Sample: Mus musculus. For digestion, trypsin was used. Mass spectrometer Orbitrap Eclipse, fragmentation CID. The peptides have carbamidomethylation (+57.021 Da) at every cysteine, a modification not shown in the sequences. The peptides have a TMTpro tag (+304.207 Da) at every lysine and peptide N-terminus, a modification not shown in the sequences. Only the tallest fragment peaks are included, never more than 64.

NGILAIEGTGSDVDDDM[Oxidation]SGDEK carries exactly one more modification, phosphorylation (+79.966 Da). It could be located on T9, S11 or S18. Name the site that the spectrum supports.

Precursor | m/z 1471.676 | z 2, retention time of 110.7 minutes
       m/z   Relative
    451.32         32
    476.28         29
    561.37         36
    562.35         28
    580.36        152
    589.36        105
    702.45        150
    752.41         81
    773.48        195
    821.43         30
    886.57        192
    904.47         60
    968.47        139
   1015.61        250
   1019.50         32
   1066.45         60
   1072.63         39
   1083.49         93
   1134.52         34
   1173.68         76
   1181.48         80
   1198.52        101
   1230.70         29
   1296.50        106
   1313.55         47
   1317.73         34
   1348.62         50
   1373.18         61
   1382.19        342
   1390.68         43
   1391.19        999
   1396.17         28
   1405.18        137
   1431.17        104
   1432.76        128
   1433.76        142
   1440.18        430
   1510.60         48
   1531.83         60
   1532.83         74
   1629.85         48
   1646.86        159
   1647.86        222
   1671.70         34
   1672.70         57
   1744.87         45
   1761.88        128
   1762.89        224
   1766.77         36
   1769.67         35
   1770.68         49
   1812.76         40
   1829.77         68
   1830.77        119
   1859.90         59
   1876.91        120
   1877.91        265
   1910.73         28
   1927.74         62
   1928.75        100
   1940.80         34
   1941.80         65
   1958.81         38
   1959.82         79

The site is S18, and the peptide is written NGILAIEGTGSDVDDDM[Oxidation]S[Phospho]GDEK. The ion evidence from b(12) at 1432.76, b(14) at 1646.86 and b(15) at 1761.88 matches a modified S18 and not a modification on S11. Ion evidence (b(12) at 1432.76, b(14) at 1646.86 and b(15) at 1761.88) fits S18, not T9.

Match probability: 99%
Ions assigned: {"451.32": "y(1)", "476.28": "b(2)", "561.37": "a(3)", "562.35": "y(2)-H2O", "580.36": "y(2)", "589.36": "b(3)", "702.45": "b(4)", "752.41": "y(4)", "773.48": "b(5)", "821.43": "y(5)-H3PO4", "886.57": "b(6)", "968.47": "y(6)-H3PO4", "1015.61": "b(7)", "1066.45": "y(6)", "1072.63": "b(8)", "1083.49": "y(7)-H3PO4", "1173.68": "b(9)", "1181.48": "y(7)", "1198.52": "y(8)-H3PO4", "1230.70": "b(10)", "1296.50": "y(8)", "1313.55": "y(9)-H3PO4", "1317.73": "b(11)", "1432.76": "b(12)", "1433.76": "b(12) iso1", "1510.60": "y(10)", "1531.83": "b(13)", "1532.83": "b(13) iso1", "1646.86": "b(14)", "1647.86": "b(14) iso1", "1671.70": "y(13)-H3PO4", "1672.70": "y(13)-H3PO4 iso1", "1761.88": "b(15)", "1762.89": "b(15) iso1", "1769.67": "y(13)", "1770.68": "y(13) iso1", "1829.77": "y(15)-H3PO4", "1830.77": "y(15)-H3PO4 iso1", "1859.90": "b(16)-NH3", "1876.91": "b(16)", "1877.91": "b(16) iso1", "1927.74": "y(15)", "1928.75": "y(15) iso1", "1958.81": "y(16)-H3PO4", "1959.82": "y(16)-H3PO4 iso1"}